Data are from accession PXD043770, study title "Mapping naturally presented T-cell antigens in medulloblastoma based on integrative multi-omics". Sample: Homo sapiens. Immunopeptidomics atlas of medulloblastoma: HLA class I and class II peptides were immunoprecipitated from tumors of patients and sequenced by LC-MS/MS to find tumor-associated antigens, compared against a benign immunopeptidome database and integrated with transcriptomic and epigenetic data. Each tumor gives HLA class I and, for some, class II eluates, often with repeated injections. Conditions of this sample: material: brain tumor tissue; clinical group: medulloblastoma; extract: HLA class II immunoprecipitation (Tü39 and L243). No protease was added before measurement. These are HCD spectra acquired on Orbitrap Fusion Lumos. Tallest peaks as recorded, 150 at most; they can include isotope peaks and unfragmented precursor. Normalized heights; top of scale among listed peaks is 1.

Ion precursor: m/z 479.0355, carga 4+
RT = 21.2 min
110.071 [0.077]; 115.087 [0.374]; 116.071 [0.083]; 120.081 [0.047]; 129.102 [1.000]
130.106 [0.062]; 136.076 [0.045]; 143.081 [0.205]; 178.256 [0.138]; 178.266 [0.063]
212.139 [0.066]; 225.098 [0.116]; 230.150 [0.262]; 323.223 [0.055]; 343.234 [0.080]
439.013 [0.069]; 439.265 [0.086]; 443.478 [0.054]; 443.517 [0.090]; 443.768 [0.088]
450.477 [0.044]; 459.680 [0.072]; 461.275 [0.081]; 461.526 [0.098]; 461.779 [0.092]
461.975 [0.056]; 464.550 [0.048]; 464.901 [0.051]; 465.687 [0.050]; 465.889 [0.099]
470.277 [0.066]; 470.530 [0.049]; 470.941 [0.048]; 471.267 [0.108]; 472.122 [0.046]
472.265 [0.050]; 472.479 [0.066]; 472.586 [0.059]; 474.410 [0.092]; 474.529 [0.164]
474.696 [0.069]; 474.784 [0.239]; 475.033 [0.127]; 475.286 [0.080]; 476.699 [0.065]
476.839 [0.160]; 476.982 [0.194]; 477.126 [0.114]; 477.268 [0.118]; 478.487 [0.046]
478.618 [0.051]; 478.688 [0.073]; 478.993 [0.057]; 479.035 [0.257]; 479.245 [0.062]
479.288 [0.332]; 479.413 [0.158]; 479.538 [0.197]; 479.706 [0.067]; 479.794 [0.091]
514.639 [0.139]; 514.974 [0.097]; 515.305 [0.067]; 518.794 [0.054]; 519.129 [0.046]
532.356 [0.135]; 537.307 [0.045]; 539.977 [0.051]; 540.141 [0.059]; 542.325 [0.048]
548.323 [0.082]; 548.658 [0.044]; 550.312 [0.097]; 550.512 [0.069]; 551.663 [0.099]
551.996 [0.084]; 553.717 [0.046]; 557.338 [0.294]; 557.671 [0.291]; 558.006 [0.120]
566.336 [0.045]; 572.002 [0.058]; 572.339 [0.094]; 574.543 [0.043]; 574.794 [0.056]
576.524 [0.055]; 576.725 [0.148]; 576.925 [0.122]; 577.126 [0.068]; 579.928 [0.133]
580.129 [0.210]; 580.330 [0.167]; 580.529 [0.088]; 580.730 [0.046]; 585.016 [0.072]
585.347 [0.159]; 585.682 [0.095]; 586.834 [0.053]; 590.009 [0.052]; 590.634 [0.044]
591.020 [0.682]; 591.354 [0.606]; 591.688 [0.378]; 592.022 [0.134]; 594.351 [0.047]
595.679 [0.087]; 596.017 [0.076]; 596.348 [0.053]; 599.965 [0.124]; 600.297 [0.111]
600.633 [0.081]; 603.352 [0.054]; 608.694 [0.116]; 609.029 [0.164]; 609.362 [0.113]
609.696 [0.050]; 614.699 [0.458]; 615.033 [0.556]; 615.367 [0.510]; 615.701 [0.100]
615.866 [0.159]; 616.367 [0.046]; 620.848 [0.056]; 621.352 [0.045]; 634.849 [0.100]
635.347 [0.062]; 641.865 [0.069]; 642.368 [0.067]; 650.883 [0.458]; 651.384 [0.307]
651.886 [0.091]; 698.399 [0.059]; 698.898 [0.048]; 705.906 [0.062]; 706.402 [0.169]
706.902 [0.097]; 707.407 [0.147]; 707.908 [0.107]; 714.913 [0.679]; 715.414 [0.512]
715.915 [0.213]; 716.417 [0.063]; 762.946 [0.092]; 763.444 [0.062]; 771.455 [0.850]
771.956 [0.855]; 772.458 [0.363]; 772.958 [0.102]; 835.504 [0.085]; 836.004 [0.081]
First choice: AATKIQASFRGHITRKK
Probability: 99%
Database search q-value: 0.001
Organism: Homo sapiens
Neutral mass: 1912.113 Da
Order taken from the database: A7-H12, T14-K17
Annotated peaks:
* 129.10 = y1-H2O
* 771.96 = y13^2 M+1
* 771.46 = y13^2
* 591.02 = y15^3
* 714.91 = y12^2
* 591.35 = y15^3 M+1
* 615.03 = y16^3 M+1
* 715.41 = y12^2 M+1
* 615.37 = y16^3 M+2
* 614.70 = y16^3
* 650.88 = y11^2
* 591.69 = y15^3 M+2
* 115.09 = a2
* 772.46 = y13^2 M+2
* 479.29 = prec^4 M+1
* 651.38 = y11^2 M+1
* 557.34 = y14^3
* 557.67 = y14^3 M+1
* 230.15 = internal TK
* 479.04 = prec^4
* 474.78 = prec-NH3^4
* 715.92 = y12^2 M+2
* 143.08 = b2
* 479.54 = prec^4 M+2
* 706.40 = y12-NH3^2
* 474.53 = prec-H2O^4
* 707.41 = y12-NH3^2 M+2
* 514.64 = y13^3
* 532.36 = y4
* 592.02 = y15^3 M+3
* 475.03 = prec-NH3^4 M+1
* 558.01 = y14^3 M+2
* 707.91 = y12-NH3^2 M+3
* 772.96 = y13^2 M+3
* 634.85 = b12^2
* 615.70 = y16^3 M+3
* 461.53 = y16^4 M+1
* 514.97 = y13^3 M+1
* 706.90 = y12-NH3^2 M+1
* 762.95 = y13-NH3^2
* 461.78 = y16^4 M+2
* 651.89 = y11^2 M+2
* 443.52 = y15^4
* 443.77 = y15^4 M+1
* 835.50 = y14^2
* 461.28 = y16^4
* 836.00 = y14^2 M+1
* 475.29 = prec-NH3^4 M+2
* 343.23 = internal TKI
* 110.07 = H immonium
* 515.31 = y13^3 M+2
* 212.14 = internal TK-H2O
* 716.42 = y12^2 M+3
* 763.44 = y13-NH3^2 M+1
* 130.11 = y1-H2O M+1
* 635.35 = b12^2 M+1
* 705.91 = y12-H2O^2
* 323.22 = y5^2
* 120.08 = F immonium